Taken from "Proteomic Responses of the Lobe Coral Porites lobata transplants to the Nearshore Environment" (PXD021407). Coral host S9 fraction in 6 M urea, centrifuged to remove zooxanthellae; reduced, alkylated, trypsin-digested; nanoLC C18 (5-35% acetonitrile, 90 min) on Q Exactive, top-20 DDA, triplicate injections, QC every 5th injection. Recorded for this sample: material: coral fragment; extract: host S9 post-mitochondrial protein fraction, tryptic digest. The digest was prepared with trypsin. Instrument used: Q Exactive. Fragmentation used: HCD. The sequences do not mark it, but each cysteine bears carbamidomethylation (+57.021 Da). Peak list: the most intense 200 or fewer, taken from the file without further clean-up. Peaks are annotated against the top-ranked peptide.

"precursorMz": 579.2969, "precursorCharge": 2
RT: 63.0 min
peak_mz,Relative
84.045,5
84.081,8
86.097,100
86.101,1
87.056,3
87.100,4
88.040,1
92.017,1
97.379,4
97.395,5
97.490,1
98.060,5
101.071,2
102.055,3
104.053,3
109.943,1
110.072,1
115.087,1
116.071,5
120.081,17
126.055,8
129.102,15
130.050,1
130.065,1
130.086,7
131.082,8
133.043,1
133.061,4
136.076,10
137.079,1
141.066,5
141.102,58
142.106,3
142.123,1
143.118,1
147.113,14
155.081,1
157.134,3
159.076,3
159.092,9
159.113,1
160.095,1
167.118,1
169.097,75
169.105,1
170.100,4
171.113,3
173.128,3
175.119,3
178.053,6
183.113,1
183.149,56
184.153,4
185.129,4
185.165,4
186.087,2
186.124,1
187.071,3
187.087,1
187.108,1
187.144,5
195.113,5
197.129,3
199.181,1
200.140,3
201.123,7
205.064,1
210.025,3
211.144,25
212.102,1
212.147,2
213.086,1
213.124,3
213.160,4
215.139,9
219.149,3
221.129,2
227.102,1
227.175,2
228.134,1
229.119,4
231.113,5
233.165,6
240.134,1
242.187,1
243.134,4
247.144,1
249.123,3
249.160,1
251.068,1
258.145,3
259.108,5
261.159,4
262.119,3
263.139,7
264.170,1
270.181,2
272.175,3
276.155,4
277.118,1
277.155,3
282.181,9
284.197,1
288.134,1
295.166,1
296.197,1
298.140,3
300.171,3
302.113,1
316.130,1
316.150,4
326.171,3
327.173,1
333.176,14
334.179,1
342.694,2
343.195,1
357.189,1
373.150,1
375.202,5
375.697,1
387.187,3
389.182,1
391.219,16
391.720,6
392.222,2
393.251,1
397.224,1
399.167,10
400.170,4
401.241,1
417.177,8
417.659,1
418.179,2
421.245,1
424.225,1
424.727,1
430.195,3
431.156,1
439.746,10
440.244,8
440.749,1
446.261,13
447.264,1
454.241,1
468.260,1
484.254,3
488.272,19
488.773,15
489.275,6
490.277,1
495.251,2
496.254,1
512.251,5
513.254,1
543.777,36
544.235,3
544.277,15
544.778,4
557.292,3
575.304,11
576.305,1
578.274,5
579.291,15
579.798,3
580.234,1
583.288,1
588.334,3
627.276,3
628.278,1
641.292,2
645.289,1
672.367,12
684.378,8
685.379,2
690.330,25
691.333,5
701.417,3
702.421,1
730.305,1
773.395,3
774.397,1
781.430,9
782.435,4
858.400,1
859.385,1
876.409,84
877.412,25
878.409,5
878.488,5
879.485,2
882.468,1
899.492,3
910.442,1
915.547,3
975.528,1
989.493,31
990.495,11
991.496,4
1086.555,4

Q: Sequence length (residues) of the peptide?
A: 10 residues.

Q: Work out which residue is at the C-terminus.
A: Lysine (K)

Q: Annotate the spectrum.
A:
- 147.11: y1 +K
- 276.16: y2 +E
- 333.18: y3 +G
- 446.26: y4 +L
- 575.30: y5 +E
- 690.33: y6 +D
- 876.41: y7 +W
- 989.49: y8 +I
- 495.25: y8++
- 1086.56: y9 +P
- 543.78: y9++
- 169.10: b2 +AP
- 282.18: b3 +I
- 468.26: b4 +W
- 583.29: b5 +D
- 129.10: y1-H2O
- 130.09: y1-NH3
- 258.15: y2-H2O
- 316.15: y3-NH3
- 557.29: y5-H2O
- 858.40: y7-H2O
- 859.39: y7-NH3
- 430.20: y7-NH3++
- 264.17: b3-H2O
- 141.10: a2
- 579.29: prec++
- 143.12: internal LG-CO
- 159.08: internal GE-CO
- 171.11: internal LG
- 183.15: internal PI-CO
- 187.07: internal GE
- 211.14: internal PI
- 215.14: internal EL-CO
- 243.13: internal EL
- 272.18: internal IW-CO
- 300.17: internal IW
- 302.11: internal WD
- 397.22: internal PIW
- 431.16: internal WDE
- 512.25: internal PIWD
- 641.29: internal PIWDE
- 84.05: Imm-E-H2O
- 84.08: Imm-K-NH3
- 86.10: Imm-L/I
- 88.04: Imm-D
- 102.06: Imm-E
- 159.09: Imm-W
- 87.10: Imm-L/I isotope
- 142.11: a2 isotope
- 160.10: Imm-W isotope
- 170.10: b2 isotope
- 184.15: internal PI-CO isotope
- 212.15: internal PI isotope
- 334.18: y3 isotope
- 447.26: y4 isotope
- 513.25: internal PIWD isotope
- 544.28: y9++ isotope
- 544.78: y9++ 2nd isotope
- 576.31: y5 isotope
- 579.80: prec++ isotope
- 691.33: y6 isotope
- 877.41: y7 isotope
- 878.41: y7 2nd isotope
- 990.50: y8 isotope
- 991.50: y8 2nd isotope

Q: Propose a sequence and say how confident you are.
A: APIWDELGEK - 99%

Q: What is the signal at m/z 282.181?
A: You are looking at b3 at m/z 282.181, which corresponds to the first 3 residues (API), charge 1+.

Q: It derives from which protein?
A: Protein disulfide-isomerase (PLOB_00012322, A0ABN8QYD3), residues 406 to 415.

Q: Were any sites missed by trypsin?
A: None were missed.

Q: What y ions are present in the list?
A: y1, y2, y3, y4, y5, y6, y7, y8 and y9.